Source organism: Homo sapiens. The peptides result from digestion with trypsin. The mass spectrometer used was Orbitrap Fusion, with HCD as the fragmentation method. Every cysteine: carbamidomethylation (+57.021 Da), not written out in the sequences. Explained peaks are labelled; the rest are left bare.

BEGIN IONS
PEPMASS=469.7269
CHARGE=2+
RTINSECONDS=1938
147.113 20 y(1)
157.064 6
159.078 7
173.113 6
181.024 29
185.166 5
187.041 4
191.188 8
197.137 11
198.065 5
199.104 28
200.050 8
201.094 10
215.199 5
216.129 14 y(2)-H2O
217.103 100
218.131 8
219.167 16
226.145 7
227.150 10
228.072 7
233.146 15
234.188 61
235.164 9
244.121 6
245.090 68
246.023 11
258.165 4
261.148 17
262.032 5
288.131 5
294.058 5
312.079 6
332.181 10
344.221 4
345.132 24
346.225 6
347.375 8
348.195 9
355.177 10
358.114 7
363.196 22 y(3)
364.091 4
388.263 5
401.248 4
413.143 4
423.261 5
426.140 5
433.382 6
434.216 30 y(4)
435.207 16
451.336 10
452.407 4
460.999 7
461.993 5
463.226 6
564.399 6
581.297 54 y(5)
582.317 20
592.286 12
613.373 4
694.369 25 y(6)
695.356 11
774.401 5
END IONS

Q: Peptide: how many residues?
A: 8 residues long.

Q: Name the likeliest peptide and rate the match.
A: DEIFAQ(deam)SK
Conf.: 98%
Competing matches: none close

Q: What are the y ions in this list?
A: y1, y3, y4, y5 and y6.

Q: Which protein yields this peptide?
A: Myosin-10 (MYH10, P35580), residues 1669 to 1676.

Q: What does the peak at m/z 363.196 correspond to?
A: That peak, m/z 363.196, is y(3): the last 3 residues (QSK), charge 1+.